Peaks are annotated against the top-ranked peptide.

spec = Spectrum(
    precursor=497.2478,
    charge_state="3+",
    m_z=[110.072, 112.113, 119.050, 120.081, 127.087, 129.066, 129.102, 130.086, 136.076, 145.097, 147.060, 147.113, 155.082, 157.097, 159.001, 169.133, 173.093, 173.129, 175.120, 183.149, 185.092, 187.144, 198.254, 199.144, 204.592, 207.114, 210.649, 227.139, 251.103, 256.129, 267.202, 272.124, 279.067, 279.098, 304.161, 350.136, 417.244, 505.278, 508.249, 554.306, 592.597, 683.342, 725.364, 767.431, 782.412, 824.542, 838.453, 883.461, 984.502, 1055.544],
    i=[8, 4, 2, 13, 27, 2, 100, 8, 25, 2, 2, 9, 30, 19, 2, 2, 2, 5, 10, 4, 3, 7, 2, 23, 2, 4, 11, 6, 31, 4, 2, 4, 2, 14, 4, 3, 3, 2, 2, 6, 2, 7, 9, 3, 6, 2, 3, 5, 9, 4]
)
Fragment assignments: 175.120 y1 +R | 304.161 y2 +E | 417.244 y3 +I | 554.306 y4 +H | 683.342 y5 +E | 782.412 y6 +V | 883.461 y7 +T | 984.502 y8 +T | 1055.544 y9 +A | 157.097 b2 +GV | 272.124 b3 +D | 129.102 a2 | 145.097 AT-CO internal | 155.082 AT-H2O internal | 173.093 AT internal | 251.103 DY-CO internal | 279.098 DY internal | 350.136 DYA internal | 110.072 H immonium | 136.076 Y immonium
ID: GVDYATTVEHIER - 99%
Modifications: none
Formula: C64H100N18O23
Theoretical neutral mass: 1488.7209 Da
Bonds covered: 11 of 12
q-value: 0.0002
Protein match: Phenylalanine--tRNA ligase beta subunit (pheT, Q0KBY8)
Protein positions: 370-382
Organism: Cupriavidus necator
Neutral mass: 1488.722 Da
Residues the ladder does not order: G1-V2

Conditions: The sample under study is from Cupriavidus necator H16. Sample conditions: strain: Re2058/pCB113 (derived from H16); material: promoter pull-down eluate from crude protein extract; medium: mineral salts medium with canola oil and urea; treatment: promoter DNA pull-down. Proteolytic enzyme: trypsin. Tandem mass spectra were obtained on Q Exactive HF. Processing: isotope clusters collapsed and converted to charge 1; other peaks left as measured.